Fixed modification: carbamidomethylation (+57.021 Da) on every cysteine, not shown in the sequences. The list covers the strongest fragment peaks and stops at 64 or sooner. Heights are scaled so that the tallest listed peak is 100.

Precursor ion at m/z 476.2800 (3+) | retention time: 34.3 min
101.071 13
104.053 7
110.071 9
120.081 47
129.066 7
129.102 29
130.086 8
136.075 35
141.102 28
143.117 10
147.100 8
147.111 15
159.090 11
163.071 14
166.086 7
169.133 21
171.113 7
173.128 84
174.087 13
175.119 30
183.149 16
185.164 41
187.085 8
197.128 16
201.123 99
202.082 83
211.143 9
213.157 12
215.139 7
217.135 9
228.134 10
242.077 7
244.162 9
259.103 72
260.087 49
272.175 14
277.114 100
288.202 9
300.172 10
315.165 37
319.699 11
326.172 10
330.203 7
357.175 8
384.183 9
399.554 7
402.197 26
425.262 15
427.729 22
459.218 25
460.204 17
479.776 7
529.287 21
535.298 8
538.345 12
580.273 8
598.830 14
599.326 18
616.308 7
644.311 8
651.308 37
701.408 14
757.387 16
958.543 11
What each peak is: 175.119 y1 | 288.202 y2 | 425.262 y3 | 538.345 y4 | 701.408 y5 | 958.543 y8 | 479.776 y8(2+) | 213.157 b2 | 598.830 y10-H2O(2+) | 599.326 y10-NH3(2+) | 185.164 a2 | 101.071 immonium Q | 110.071 immonium H | 136.075 immonium Y
Best hit: LVQQSGLYLHLR (0.90)
Theoretical neutral mass: 1425.8092 Da
Mass error: +6.3 ppm
Backbone bonds with an ion: 7 of 11
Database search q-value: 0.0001
Measured neutral mass: 1425.818 Da
Stretches of unproven order: L1-V2, S5-L7

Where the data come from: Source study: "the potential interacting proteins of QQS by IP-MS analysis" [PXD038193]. The sample comes from Arabidopsis thaliana. The sample: material: anthers; time: flower stage 12-15; genotype: QQS overexpression (35S:QQS-GFP); extract: anti-GFP immunoprecipitation. Enzyme: trypsin. Spectra were recorded on LTQ using HCD fragmentation.